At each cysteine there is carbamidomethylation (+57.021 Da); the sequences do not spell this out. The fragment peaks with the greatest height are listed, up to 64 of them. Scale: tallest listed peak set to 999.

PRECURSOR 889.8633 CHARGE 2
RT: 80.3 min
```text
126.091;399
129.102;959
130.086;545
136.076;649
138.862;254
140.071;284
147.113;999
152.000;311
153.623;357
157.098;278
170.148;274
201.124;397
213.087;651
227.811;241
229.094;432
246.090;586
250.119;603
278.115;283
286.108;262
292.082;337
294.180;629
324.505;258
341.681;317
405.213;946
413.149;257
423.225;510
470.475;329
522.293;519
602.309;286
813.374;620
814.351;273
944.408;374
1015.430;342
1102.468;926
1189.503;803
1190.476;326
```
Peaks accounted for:
ion	m/z
y1-H2O	129.10
y1-NH3	130.09
y1	147.11
b2-H2O	213.09
internal-NN	229.09
internal-MN	246.09
y2	294.18
y3-H2O	405.21
y3	423.23
y4	522.29
y6	813.37
y7	944.41
y8	1015.43
y9	1102.47
y10	1189.50
Ranking:
1) ETMNNSSAMCMVEFK (prob. 99%)
PTMs: only the fixed ones | Elemental formula: C71H115N19O26S4 | Theoretical neutral mass: 1777.7143 Da | Precursor error: -1.3 ppm | Share of listed intensity explained: 59% | Cleavages seen: 9 of 14 | Stretches of unproven order: E1-N5, C10-M11

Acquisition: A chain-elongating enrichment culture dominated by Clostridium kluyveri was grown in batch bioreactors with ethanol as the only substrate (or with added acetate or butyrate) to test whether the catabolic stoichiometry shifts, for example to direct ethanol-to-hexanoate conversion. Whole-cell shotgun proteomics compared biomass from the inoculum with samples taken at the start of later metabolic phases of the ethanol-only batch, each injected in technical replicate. Recorded for this sample: organism: Clostridium kluyveri-dominated enrichment culture; material: cell pellet; medium: mineral medium. The protein sample was treated with trypsin for digestion. The measurements used Q Exactive as the mass spectrometer and HCD for fragmentation.